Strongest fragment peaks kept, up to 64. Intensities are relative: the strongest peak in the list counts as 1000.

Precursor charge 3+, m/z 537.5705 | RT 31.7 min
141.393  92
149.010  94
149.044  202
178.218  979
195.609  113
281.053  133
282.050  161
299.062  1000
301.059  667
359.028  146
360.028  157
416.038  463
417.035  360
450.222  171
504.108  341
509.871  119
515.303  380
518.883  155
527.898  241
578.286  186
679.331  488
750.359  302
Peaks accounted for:
450.222 → y4
578.286 → y5
679.331 → y6
750.359 → y7
Possible identities: {"C(cam)EK(gg)EEAATQSSEK": "90%"}
Chemical formula: C62H103N19O29S; Calculated mass: 1609.6890 Da; Share of listed intensity explained: 16%; Cleavages seen: 4 of 12; Protein match: Trafficking protein particle complex subunit 8 (TRAPPC8, Q9Y2L5); Location: 1163-1175

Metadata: Derived from Homo sapiens. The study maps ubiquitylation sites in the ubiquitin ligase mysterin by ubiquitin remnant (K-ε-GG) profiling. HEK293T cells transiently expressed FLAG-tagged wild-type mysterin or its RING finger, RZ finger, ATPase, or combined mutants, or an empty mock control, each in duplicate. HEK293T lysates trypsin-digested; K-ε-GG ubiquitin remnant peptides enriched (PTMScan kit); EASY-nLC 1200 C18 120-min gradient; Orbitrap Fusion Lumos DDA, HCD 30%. The protease used was trypsin. Fragmentation: HCD; instrument: Orbitrap Fusion Lumos.